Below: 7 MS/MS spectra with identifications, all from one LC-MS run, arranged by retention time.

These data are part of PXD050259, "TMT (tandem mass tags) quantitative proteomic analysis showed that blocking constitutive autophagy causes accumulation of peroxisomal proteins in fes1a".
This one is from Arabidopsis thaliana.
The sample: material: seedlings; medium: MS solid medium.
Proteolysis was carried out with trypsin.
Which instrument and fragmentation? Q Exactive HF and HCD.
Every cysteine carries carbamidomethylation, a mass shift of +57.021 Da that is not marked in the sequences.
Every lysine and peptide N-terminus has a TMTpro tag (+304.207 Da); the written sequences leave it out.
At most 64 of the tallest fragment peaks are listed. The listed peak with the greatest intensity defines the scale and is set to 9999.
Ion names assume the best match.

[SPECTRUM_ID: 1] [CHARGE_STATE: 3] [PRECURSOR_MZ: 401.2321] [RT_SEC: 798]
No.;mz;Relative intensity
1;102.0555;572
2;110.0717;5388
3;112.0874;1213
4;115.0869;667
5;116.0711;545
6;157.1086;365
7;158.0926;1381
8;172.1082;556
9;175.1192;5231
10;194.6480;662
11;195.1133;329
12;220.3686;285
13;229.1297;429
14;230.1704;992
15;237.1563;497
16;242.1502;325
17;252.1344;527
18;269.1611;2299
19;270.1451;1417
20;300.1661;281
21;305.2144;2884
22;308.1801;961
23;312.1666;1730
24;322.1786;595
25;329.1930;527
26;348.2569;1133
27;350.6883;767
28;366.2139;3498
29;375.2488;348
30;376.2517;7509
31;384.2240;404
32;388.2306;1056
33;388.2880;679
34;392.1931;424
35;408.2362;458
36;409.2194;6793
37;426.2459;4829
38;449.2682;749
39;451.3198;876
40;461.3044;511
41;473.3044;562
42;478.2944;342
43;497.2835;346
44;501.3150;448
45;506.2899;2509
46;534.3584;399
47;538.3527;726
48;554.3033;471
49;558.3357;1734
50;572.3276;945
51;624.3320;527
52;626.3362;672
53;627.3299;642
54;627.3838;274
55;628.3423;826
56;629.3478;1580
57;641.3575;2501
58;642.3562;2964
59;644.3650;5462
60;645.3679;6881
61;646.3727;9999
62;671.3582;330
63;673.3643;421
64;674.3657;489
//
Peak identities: y1 175.1192, y4 388.2306, y5 501.3150, y6 558.3357, b2 449.2682, b3 506.2899, b4(2+) 322.1786, b5(2+) 350.6883, y1-H2O 157.1086, y1-NH3 158.0926, y2-NH3 229.1297, y3-NH3 300.1661, a3 478.2944, internal-GIA 242.1502, Imm-H 110.0717, Imm-R-NH3 112.0874, cleaved tag 305.2144
Peptide: GSGHGIAAAR with an M+1 precursor 0.99
Stretches of unproven order: G1-S2

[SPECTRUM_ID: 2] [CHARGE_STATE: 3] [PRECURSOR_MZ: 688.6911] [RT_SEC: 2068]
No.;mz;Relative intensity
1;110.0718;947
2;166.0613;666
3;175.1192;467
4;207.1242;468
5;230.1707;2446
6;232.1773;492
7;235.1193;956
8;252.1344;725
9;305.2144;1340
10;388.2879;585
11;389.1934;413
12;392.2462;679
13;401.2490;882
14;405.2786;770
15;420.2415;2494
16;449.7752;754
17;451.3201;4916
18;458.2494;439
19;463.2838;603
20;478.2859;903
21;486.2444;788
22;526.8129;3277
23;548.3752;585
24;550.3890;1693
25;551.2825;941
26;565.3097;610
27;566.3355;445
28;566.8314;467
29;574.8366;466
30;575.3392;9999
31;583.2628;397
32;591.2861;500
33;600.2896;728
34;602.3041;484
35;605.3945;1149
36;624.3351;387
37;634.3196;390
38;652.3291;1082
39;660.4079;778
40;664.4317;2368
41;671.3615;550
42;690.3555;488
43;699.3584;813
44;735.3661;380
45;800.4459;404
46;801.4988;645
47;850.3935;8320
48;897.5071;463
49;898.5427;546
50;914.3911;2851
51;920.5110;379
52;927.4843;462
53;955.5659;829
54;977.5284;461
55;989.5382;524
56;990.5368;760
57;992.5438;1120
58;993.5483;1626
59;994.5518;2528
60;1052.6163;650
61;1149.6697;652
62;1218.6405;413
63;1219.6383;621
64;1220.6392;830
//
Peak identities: y1 451.3201, y2 550.3890, y3 664.4317, y4(2+) 401.2490, y5 898.5427, y5(2+) 449.7752, y6 955.5659, y6(2+) 478.2859, y7 1052.6163, y7(2+) 526.8129, y8 1149.6697, y8(2+) 575.3392, b1 420.2415, b2 551.2825, b3 652.3291, b5 914.3911, y8-NH3(2+) 566.8314, b3-H2O 634.3196, b4-CH4SO 735.3661, b5-CH4SO 850.3935, a1 392.2462, a3 624.3351, internal-PH-CO 207.1242, internal-PH 235.1193, internal-PPG 252.1344, internal-PGPH 389.1934, internal-PPGPH 486.2444, internal-PPGPHN 600.2896, internal-PGPHNV 602.3041, Imm-H 110.0718, cleaved tag 305.2144
Peptide: DMTM[Oxidation]DPPGPHNVK with an M+1 precursor 0.99
Stretches of unproven order: M4-D5

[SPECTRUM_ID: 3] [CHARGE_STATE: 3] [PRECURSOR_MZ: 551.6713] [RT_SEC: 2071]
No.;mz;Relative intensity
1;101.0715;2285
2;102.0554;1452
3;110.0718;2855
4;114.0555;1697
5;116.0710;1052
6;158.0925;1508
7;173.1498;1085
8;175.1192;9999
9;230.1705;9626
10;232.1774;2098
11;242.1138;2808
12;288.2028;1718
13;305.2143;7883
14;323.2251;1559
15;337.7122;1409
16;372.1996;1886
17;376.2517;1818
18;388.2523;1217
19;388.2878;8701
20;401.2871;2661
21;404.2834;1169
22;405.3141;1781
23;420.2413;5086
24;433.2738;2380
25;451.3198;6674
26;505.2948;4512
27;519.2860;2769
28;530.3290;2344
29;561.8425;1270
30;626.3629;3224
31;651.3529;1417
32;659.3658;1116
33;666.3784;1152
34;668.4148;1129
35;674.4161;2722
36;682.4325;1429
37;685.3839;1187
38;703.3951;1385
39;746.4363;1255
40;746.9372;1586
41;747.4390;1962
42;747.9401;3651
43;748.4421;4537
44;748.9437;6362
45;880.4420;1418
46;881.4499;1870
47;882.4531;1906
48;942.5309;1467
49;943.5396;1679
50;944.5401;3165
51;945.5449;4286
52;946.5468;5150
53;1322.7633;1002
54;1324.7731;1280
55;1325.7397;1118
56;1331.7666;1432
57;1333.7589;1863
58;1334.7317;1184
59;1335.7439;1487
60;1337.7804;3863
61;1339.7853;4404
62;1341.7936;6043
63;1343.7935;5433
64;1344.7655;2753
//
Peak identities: y1 175.1192, y2 288.2028, y3 401.2871, y4 530.3290, y5 659.3658, b1 433.2738, b4(2+) 561.8425, b5(2+) 626.3629, y1-NH3 158.0925, Imm-Q 101.0715, Imm-E 102.0554, cleaved tag 305.2143
Peptide: QQKEELIR with an M+1 precursor 0.90
Stretches of unproven order: Q2-K3

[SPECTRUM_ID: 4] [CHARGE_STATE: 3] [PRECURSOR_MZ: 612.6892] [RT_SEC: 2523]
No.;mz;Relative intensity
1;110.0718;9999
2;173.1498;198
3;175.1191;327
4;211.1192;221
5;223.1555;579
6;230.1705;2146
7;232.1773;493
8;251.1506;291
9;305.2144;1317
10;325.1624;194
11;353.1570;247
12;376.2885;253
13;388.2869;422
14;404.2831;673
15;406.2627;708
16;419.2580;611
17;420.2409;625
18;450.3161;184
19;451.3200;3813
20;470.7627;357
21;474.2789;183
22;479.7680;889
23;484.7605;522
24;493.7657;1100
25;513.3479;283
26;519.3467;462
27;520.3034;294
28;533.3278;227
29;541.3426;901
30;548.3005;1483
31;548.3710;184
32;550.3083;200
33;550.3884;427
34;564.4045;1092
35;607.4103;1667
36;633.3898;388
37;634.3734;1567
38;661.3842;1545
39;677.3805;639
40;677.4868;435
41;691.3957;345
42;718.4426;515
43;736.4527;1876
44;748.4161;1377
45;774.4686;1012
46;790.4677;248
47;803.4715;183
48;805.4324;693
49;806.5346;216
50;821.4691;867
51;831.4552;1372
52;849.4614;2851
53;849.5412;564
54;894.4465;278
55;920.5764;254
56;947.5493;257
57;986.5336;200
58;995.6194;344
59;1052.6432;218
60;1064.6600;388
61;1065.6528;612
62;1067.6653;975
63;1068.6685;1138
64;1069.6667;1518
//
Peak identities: y1 451.3200, y2 550.3884, y3 607.4103, y4 736.4527, y5 849.5412, b1 406.2627, b2 519.3467, b3 634.3734, b4 691.3957, b5 748.4161, b6 849.4614, b7(2+) 493.7657, b8(2+) 550.3083, y4-H2O 718.4426, b6-H2O 831.4552, b7-H2O(2+) 484.7605, a6 821.4691, internal-HI-CO 223.1555, internal-HI 251.1506, internal-GGTH 353.1570, Imm-H 110.0718, cleaved tag 305.2144
Peptide: TIDGGTHIEGVK with an M+1 precursor 0.99
Stretches of unproven order: none

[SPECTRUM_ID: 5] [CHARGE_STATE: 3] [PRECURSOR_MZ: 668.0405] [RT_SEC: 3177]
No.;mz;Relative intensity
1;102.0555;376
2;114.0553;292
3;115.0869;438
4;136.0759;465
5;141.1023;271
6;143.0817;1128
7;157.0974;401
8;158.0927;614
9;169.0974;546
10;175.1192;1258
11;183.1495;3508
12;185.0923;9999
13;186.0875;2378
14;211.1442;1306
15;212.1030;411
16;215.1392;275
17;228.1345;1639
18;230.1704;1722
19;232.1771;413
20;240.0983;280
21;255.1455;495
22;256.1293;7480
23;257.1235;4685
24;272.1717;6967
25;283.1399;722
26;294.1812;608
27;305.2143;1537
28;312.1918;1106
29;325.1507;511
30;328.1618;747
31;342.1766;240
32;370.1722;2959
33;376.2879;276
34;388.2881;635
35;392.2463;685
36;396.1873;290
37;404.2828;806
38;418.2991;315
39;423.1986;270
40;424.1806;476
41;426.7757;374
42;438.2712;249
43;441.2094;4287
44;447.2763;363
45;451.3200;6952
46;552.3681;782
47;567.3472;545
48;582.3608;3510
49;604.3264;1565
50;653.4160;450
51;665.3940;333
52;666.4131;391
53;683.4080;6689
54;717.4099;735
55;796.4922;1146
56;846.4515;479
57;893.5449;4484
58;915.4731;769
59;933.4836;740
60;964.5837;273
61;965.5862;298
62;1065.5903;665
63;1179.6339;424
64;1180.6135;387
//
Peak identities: y1 451.3200, y2 552.3681, y3 653.4160, b1 392.2463, b3 604.3264, b4 717.4099, b5 846.4515, b6 933.4836, b6-H2O 915.4731, Imm-E 102.0555, cleaved tag 305.2143
Peptide: SPDLESIGSGTTTK with an M+1 precursor 0.90
Stretches of unproven order: P2-D3, I7-T11

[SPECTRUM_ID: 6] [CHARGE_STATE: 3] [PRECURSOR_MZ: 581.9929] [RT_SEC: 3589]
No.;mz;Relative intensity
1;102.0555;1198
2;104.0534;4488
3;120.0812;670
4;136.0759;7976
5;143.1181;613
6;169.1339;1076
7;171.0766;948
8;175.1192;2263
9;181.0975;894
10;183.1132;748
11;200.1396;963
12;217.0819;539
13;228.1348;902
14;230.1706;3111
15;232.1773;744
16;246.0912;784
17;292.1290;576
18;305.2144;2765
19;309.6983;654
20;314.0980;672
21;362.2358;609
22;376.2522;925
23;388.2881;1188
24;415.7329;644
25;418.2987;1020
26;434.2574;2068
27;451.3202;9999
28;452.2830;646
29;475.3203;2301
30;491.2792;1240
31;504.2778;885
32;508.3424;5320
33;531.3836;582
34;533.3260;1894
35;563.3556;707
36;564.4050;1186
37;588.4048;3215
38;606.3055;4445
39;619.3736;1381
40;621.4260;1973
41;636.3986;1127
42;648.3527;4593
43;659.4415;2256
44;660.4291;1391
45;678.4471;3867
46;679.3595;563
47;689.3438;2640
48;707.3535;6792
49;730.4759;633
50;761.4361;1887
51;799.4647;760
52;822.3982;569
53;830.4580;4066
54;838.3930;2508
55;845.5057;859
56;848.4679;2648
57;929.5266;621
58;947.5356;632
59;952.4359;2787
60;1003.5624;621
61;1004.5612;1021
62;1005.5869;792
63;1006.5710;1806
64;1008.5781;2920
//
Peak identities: y1 451.3202, y2 564.4050, y3 621.4260, y4 678.4471, b1 376.2522, b2 491.2792, b3 606.3055, b4 707.3535, b5 838.3930, b6 952.4359, b4-H2O 689.3438, a4 679.3595, internal-LGG 228.1348, Imm-M 104.0534, cleaved tag 305.2144
Peptide: ADDTMNLGGIK with an M+1 precursor 0.99
Stretches of unproven order: none

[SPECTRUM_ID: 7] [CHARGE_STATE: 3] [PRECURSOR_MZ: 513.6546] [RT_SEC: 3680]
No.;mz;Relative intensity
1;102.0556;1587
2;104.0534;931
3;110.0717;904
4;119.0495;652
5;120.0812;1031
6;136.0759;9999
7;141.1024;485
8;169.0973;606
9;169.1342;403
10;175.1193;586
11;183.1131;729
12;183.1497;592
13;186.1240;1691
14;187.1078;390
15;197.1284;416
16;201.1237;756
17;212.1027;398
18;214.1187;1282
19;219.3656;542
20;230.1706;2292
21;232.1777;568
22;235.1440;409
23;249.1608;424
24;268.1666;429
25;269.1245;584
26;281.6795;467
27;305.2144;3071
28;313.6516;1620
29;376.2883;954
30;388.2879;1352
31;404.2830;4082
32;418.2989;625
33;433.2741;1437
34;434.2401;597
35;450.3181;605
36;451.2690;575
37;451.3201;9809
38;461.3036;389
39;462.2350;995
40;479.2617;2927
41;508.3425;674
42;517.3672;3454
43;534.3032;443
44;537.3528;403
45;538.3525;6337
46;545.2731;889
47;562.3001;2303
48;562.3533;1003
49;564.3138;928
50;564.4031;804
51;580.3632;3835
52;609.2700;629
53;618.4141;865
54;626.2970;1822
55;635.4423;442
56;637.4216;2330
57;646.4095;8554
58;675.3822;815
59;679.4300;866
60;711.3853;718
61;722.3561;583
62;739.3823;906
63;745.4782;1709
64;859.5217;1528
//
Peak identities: y1 451.3201, y2 580.3632, y3 679.4300, b1 404.2830, b2 517.3672, b3 646.4095, b4 745.4782, b5 859.5217, y2-H2O 562.3533, y2-H2O(2+) 281.6795, a1 376.2883, a3 618.4141, Imm-E 102.0556, cleaved tag 305.2144
Peptide: VLEVNVEK with an M+1 precursor 0.99
Stretches of unproven order: none